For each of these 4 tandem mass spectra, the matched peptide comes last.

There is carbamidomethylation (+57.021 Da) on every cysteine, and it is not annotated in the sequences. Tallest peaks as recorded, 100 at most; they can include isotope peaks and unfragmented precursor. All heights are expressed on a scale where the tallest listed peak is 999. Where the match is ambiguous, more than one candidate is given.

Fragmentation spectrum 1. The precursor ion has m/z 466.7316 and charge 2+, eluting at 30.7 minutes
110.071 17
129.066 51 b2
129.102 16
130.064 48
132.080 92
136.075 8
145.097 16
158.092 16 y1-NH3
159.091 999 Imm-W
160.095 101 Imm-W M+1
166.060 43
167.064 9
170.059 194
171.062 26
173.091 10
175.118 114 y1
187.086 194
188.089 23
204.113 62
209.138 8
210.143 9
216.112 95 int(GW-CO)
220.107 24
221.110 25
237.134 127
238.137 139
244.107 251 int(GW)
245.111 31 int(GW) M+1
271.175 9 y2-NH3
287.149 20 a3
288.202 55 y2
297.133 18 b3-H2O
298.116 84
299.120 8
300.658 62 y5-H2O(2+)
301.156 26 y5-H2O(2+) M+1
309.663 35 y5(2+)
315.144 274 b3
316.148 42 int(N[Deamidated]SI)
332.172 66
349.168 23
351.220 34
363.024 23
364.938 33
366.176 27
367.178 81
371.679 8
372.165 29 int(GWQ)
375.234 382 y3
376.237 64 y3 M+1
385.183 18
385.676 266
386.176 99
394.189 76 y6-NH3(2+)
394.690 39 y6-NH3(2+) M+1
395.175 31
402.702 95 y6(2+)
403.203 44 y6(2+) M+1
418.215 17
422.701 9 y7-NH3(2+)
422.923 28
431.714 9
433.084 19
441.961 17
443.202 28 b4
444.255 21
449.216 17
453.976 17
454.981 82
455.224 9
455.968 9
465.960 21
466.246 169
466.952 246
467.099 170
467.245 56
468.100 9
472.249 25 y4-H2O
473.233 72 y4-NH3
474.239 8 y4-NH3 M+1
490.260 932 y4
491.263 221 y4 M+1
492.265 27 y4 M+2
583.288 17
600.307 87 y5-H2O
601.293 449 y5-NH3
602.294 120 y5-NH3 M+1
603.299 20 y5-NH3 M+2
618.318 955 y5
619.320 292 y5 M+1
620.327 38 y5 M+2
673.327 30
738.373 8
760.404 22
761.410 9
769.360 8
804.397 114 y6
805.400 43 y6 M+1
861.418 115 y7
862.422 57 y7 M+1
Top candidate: AGWQN[Deamidated]SIR
Estimated probability: 99%
Alternatives: n/a

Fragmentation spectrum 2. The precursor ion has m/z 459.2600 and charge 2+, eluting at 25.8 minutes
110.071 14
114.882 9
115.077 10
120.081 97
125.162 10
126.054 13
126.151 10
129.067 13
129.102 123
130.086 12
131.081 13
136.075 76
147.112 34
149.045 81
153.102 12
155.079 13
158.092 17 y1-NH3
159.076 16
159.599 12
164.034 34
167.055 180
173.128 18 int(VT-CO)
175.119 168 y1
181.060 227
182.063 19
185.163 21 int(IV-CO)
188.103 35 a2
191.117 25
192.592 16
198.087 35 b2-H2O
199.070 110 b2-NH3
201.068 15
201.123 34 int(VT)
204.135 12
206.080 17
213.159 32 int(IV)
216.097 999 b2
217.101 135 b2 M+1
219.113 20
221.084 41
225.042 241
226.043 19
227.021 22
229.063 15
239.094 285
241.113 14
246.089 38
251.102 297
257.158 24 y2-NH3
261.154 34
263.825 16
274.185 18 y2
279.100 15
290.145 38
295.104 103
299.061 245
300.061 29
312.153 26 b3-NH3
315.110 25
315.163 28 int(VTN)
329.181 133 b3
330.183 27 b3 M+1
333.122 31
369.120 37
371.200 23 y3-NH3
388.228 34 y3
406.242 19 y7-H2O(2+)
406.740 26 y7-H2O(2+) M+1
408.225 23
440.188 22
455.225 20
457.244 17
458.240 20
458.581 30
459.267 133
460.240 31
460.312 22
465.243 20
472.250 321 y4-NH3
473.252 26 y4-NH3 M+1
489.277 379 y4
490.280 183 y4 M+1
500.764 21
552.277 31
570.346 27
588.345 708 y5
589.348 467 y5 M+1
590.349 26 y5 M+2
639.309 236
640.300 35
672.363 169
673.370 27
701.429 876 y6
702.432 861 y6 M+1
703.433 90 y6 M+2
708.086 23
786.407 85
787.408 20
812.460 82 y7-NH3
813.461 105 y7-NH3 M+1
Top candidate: SQIVTNVR picked at isotope +1
Estimated probability: 90%
Alternatives: n/a
Species: Homo sapiens

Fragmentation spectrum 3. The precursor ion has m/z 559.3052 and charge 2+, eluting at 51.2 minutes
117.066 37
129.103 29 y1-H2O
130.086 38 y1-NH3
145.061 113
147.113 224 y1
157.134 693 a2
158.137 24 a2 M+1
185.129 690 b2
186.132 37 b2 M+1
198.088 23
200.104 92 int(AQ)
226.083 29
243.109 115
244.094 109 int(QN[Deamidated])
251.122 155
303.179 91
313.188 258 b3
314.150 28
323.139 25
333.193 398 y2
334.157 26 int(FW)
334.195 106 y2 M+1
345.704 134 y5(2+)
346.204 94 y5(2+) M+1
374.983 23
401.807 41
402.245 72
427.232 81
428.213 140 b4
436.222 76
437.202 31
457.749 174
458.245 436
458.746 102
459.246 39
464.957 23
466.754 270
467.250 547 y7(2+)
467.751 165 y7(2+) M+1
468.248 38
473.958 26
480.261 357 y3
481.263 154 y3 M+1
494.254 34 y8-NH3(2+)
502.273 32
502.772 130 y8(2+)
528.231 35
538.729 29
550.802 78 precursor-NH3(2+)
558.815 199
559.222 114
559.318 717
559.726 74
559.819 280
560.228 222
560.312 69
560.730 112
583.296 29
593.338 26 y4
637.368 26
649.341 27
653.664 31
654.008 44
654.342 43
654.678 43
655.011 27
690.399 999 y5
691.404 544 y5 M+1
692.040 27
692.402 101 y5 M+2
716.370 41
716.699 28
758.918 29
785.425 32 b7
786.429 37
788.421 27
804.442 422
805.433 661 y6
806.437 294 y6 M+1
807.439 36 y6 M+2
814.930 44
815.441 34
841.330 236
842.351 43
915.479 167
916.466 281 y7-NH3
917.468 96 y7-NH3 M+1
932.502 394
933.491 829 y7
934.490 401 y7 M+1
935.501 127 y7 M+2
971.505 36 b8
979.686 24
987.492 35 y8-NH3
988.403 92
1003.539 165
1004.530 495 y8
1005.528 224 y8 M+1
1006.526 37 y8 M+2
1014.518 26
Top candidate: LAQN[Deamidated]PLFWK
Estimated probability: 95%
Alternatives: n/a
Species: Homo sapiens

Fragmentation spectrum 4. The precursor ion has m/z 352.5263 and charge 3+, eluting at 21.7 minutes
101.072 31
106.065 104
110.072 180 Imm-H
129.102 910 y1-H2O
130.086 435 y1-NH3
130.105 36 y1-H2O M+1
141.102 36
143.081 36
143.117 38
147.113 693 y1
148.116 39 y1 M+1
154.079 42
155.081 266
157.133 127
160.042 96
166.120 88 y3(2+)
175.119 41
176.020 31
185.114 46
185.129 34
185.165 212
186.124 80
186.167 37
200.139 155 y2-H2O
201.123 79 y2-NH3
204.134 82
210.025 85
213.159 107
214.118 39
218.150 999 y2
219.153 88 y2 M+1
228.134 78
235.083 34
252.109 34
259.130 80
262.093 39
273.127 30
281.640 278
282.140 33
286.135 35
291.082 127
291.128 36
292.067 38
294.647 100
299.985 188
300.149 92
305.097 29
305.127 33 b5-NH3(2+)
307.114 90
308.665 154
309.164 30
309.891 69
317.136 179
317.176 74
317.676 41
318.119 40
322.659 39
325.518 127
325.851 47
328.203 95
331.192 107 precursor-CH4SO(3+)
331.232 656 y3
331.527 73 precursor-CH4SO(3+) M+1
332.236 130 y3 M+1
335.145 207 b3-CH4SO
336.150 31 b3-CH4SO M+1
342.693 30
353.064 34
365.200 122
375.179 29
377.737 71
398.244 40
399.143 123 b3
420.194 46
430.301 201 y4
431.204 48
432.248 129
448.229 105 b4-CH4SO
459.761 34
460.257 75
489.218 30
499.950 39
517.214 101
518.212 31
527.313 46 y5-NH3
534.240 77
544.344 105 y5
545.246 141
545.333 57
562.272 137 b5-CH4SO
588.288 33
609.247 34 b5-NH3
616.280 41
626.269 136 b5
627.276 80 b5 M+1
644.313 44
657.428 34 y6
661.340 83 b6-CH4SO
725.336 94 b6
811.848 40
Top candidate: M[Oxidation]NHLNVLAK
Estimated probability: 99%
Alternatives: n/a
Species: Homo sapiens

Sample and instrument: The material is from Homo sapiens. Proteolysis: trypsin. The method of fragmentation was HCD.